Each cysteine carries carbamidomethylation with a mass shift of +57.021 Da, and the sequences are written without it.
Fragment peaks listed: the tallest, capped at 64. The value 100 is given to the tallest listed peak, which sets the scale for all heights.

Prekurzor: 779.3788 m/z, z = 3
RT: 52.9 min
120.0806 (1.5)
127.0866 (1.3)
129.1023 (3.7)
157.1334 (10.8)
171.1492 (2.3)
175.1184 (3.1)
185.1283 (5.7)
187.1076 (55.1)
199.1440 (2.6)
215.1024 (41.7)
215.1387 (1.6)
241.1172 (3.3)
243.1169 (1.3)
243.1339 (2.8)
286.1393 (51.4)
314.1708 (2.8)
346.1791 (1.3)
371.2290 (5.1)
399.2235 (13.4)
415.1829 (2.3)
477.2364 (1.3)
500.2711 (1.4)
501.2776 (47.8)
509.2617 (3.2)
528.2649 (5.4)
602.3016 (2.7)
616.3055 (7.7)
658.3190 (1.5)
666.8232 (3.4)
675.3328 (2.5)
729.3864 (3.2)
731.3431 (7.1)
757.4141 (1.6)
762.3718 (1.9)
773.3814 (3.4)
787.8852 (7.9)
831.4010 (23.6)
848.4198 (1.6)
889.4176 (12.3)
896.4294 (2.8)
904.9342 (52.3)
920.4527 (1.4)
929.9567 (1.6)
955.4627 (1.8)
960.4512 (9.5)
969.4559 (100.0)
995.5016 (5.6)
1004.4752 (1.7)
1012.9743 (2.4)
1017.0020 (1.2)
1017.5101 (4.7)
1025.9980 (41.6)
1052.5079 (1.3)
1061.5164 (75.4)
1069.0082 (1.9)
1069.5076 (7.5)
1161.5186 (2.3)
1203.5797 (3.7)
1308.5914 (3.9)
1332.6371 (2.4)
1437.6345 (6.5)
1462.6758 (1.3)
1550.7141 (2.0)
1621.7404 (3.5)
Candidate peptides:
* DVAIEFSLEEWKCLDPTQR: 0.99
Modifications: only the fixed ones; Precursor mass error: -0.4 ppm; Share of listed intensity explained: 90%; Neutral mass: 2335.115 Da
Peak annotations: 120.0806 is imm F | 157.1334 is internal AI-CO | 175.1184 is y1 | 185.1283 is internal AI | 187.1076 is a2 | 215.1024 is b2 | 215.1387 is internal IE-CO | 243.1339 is internal IE | 286.1393 is b3 | 314.1708 is internal AIE | 371.2290 is a4 | 399.2235 is b4 | 477.2364 is internal IEFS | 500.2711 is a5 | 501.2776 is y4 | 509.2617 is y8++ | 528.2649 is b5 | 602.3016 is y9++ | 616.3055 is y5 | 666.8232 is y10++ | 675.3328 is b6 | 729.3864 is y6 | 731.3431 is y11++ | 762.3718 is b7 | 773.3814 is p-H2O+++ | 787.8852 is y12++ | 831.4010 is y13++ | 889.4176 is y7 | 896.4294 is y14-NH3++ | 904.9342 is y14++ | 960.4512 is y15-H2O++ | 969.4559 is y15++ | 1017.0020 is y16-H2O++ | 1017.5101 is y8 | 1025.9980 is y16++ | 1052.5079 is y17-H2O++ | 1061.5164 is y17++ | 1332.6371 is y10

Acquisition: Experimental condition: run type: standard. MS2 fragmentation method: HCD. Sample: chemically synthesised peptides.